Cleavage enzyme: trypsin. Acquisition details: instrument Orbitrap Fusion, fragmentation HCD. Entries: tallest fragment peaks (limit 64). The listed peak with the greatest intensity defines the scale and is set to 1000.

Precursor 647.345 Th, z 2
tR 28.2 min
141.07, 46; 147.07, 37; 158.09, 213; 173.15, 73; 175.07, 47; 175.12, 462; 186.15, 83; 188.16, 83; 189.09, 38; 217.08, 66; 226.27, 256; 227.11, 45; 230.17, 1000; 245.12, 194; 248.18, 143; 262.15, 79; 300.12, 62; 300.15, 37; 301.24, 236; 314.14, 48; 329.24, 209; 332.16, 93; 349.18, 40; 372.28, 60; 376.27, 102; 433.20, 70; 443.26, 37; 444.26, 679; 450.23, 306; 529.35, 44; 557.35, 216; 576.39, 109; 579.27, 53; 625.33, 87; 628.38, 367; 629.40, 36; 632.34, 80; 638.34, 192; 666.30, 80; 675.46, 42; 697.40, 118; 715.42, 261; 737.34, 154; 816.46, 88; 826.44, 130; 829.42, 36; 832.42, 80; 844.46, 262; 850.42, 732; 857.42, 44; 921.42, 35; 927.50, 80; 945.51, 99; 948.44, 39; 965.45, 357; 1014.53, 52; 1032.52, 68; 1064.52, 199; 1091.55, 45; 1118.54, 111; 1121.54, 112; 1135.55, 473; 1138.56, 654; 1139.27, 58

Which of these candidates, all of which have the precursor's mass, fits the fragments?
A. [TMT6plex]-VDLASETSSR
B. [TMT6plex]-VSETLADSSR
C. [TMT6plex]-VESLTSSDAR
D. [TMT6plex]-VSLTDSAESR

A. For the b and y ions, the match counts are 17 for A, 7 for B, 3 for C and 6 for D.

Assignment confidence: secure
Identified fragments:
| m/z | ion |
|---|---|
| 175.12 | y1 |
| 262.15 | y2 |
| 349.18 | y3 |
| 450.23 | y4 |
| 579.27 | y5 |
| 666.30 | y6 |
| 737.34 | y7 |
| 850.42 | y8 |
| 965.45 | y9 |
| 329.24 | b1 |
| 444.26 | b2 |
| 557.35 | b3 |
| 628.38 | b4 |
| 715.42 | b5 |
| 844.46 | b6 |
| 945.51 | b7 |
| 1032.52 | b8 |
| 158.09 | y1-17 |
| 245.12 | y2-17 |
| 332.16 | y3-17 |
| 433.20 | y4-17 |
| 832.42 | y8-18 |
| 948.44 | y9-17 |
| 697.40 | b5-18 |
| 826.44 | b6-18 |
| 927.50 | b7-18 |
| 1014.53 | b8-18 |
| 301.24 | a1 |
| 529.35 | a3 |
| 816.46 | a6 |
| 638.34 | precursor-18^2 |
| 147.07 | int(SS-28) |
| 175.07 | int(SS) |
| 189.09 | int(TS) |
| 217.08 | int(SE) |
| 300.15 | int(DLA) |
| 230.17 | cleaved tag |